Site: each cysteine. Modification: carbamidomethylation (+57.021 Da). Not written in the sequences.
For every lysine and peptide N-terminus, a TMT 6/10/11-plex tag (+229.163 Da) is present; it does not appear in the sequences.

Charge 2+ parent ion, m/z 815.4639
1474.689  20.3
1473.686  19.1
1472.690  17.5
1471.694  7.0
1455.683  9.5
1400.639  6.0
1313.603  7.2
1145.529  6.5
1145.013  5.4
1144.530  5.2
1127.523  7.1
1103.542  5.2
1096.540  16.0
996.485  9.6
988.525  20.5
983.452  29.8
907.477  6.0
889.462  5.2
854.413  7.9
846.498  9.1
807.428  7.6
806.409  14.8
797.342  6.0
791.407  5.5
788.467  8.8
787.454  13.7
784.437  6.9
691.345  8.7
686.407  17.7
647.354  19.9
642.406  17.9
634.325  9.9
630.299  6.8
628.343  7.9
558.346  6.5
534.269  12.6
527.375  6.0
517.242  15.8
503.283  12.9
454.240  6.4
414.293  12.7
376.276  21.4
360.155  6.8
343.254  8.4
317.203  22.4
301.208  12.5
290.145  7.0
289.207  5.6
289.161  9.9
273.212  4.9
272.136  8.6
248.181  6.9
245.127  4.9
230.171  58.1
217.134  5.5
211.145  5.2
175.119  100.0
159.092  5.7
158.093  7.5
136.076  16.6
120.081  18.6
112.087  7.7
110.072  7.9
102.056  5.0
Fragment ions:
102.056	immonium E
112.087	immonium R-NH3
120.081	immonium F
158.093	y1-NH3
175.119	y1
230.171	intact tag
272.136	y2-NH3
273.212	a1
289.161	y2
301.208	b1
414.293	b2
527.375	b3
642.406	b4
784.437	y7
846.498	b6
988.525	y9
1103.542	y10
Suggested sequence: ALIDGFPGVLENR (99%)
Modified residues: only the fixed ones
Elemental formula: C71[13C]4H121N18[15N]O21
Monoisotopic mass: 1628.9089 Da
Explained intensity: 39%
Neutral mass: 1628.913 Da
Residues whose order the peaks leave open: G5-F6, P7-E11

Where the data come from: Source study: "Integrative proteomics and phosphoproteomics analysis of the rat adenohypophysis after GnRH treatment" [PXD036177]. Sampled organism(s): Rattus norvegicus. The proteins had been digested by trypsin. Which instrument and fragmentation? Q Exactive HF and HCD.